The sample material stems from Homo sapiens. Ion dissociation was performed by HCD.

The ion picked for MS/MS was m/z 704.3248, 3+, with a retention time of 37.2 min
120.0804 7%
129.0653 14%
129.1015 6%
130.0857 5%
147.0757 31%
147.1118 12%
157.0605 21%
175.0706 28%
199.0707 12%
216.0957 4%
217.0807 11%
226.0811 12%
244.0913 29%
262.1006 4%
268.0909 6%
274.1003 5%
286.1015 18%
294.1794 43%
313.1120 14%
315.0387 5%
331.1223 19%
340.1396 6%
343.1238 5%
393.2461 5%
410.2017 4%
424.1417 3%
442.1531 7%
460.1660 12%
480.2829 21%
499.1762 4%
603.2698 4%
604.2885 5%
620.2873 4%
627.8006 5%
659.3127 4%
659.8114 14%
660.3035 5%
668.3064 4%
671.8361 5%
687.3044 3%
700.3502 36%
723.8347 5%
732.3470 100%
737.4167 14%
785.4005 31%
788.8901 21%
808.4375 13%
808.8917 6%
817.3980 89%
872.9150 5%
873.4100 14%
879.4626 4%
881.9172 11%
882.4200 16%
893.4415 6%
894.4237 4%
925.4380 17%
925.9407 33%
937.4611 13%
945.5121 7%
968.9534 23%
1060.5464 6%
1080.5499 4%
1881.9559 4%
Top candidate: SSSSEGLGAQM[Oxidation]DHAGTVSVFK
Reliability: secure
Theoretical neutral mass: 2109.9637 Da
Precursor error: -5.3 ppm
Intensity explained: 82%
Protein's organism: Homo sapiens
Precursor neutral mass: 2109.953 Da
Residues whose order the peaks leave open: G8-Q10, H13-A14, G15-V17
Labelled peaks: y14 2+ at 732.3470 | y16 2+ at 817.3980 | y2 at 294.1794 | y14-CH4SO 2+ at 700.3502 | y18 2+ iso1 at 925.9407 | y16-CH4SO 2+ at 785.4005 | a2 at 147.0757 | b3-H2O at 244.0913 | b2 at 175.0706 | y19 2+ at 968.9534 | y4 at 480.2829 | y15 2+ at 788.8901 | b2-H2O at 157.0605 | b4-H2O at 331.1223 | y18 2+ at 925.4380 | y17 2+ iso1 at 882.4200 | y12-NH3 2+ at 659.8114 | internal GA at 129.0653 | y17-NH3 2+ at 873.4100 | y7 at 737.4167 | internal SE-H2O at 199.0707 | b5-H2O at 460.1660 | y1 at 147.1118 | internal SE at 217.0807 | y17 2+ at 881.9172 | y9 at 945.5121 | F immonium at 120.0804 | y10 at 1060.5464 | y18-CH4SO 2+ at 893.4415 | y16-NH3 2+ at 808.8917 | y1-H2O at 129.1015 | y1-NH3 at 130.0857 | y3 at 393.2461 | y14-NH3 2+ at 723.8347 | y17-H2O 2+ at 872.9150 | y11 2+ at 604.2885 | internal SEG at 274.1003 | y12-H2O 2+ at 659.3127 | b3 at 262.1006